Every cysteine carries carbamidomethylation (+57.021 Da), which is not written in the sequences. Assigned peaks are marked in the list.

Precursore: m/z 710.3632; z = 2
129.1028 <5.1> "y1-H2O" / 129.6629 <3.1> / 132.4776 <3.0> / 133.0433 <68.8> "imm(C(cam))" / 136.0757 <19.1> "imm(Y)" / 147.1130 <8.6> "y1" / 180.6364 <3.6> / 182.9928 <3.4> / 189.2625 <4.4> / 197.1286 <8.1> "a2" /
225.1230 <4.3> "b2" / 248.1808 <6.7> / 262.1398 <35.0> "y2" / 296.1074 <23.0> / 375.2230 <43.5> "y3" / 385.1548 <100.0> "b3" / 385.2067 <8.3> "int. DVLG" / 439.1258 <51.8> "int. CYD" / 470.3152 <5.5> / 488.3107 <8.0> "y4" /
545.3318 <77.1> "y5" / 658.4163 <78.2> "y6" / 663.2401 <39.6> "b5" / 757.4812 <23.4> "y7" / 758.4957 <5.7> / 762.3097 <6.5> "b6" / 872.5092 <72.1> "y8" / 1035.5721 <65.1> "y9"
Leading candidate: (-18.01)-EICYDVLGLLDK (prob. 0.75); or something else (prob. 0.25)
Neutral mass: 1418.712 Da

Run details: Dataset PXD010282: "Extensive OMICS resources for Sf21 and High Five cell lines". Species listed for the study: Spodoptera frugiperda and Trichoplusia ni. The enzyme used for digestion was trypsin. These are deconvoluted peaks, so an ion of higher charge, the precursor included, can appear at its 1+ m/z.